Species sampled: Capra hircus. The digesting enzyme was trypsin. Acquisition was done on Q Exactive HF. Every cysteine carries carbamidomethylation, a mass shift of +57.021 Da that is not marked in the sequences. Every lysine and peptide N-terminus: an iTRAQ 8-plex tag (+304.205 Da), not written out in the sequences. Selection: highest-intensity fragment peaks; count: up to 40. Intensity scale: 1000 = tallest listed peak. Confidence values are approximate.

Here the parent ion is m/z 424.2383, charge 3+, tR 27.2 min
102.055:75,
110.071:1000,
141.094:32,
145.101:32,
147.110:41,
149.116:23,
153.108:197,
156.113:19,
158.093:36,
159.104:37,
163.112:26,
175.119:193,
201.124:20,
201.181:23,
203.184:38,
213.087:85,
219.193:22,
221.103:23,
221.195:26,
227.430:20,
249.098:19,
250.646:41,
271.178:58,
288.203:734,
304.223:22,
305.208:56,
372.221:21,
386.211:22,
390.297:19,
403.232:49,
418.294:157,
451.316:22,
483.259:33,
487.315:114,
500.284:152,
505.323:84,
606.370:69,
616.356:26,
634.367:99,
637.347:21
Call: LSEHPDIR
Assignment confidence: 99%
Elemental formula: C48[13C]7H91N16[15N]O17
Calculated mass: 1269.6984 Da
Precursor mass error: -4.2 ppm
Intensity explained: 81%
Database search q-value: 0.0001
Neutral mass: 1269.693 Da
Annotated peaks: y1 (175.119), y2 (288.203), y3 (403.232), y4 (500.284), y4++ (250.646), y5 (637.347), b1 (418.294), b2 (505.323), b3 (634.367), b4++ (386.211), y1-NH3 (158.093), y2-NH3 (271.178), y4-NH3 (483.259), b2-H2O (487.315), b3-H2O (616.356), a1 (390.297), a3 (606.370), int(PD) (213.087), E immonium (102.055), H immonium (110.071)